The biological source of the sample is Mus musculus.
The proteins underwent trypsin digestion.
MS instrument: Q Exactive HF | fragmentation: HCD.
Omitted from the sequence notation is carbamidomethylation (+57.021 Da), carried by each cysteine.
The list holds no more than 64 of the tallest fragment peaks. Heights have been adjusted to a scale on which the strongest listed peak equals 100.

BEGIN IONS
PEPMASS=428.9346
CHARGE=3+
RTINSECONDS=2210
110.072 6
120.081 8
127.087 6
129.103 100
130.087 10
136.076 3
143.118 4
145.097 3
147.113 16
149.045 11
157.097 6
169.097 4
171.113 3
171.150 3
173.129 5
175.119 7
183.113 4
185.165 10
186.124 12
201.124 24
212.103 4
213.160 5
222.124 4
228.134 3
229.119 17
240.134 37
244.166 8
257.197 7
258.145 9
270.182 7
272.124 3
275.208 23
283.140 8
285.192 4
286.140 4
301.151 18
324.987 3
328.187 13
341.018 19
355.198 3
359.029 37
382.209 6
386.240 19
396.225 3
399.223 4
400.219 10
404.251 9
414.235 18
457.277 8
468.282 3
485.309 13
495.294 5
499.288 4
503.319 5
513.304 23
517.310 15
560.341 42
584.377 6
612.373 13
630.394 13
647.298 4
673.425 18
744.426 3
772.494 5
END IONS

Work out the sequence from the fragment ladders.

At charge 3+, a precursor m/z of 428.9346 gives a neutral mass of 1283.782 Da.

y series (read from the C-terminus; start 19.018, water plus a proton):
y1 147.113: +128.095 = K
y2 275.208: +128.095 = K
y3 404.251: +129.043 = E
y4 503.319: +99.068 = V
y5 560.341: +57.022 = G
y6 673.425: +113.084 = L/I
y7 772.494: +99.069 = V
From the last y ion to the intact peptide (MH+): 512.30 = a gap of unknown composition

b series, read from the N-terminus, beginning at a proton (1.007):
b2 186.124: +185.117 = possibly G + K (order not shown)
b3 301.151: +115.027 = D
b4 414.235: +113.084 = L/I
b5 513.304: +99.069 = V
b6 612.373: +99.069 = V

Partial sequence: [gap 185.117]DLVVLGVEKK. Read L as L or I.

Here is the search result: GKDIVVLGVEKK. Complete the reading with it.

- GK: calculated 185.116, observed 185.117
The peptide's calculated mass is 1283.781 Da.

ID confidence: very high
Identified fragments: 129.103 y1-H2O | 560.341 y5 | 275.208 y2 | 513.304 b5 | 386.240 y3-H2O | 673.425 y6 | 301.151 b3 | 414.235 b4 | 147.113 y1 | 328.187 internal-DIV | 485.309 y4-H2O | 612.373 b6 | 186.124 b2 | 130.087 y1-NH3 | 404.251 y3 | 283.140 b3-H2O | 257.197 y2-H2O | 270.182 internal-VLG | 584.377 a6 | 772.494 y7 | 503.319 y4 | 495.294 b5-H2O | 169.097 b2-NH3 | 286.140 internal-GVE | 399.223 internal-LGVE | 396.225 b4-H2O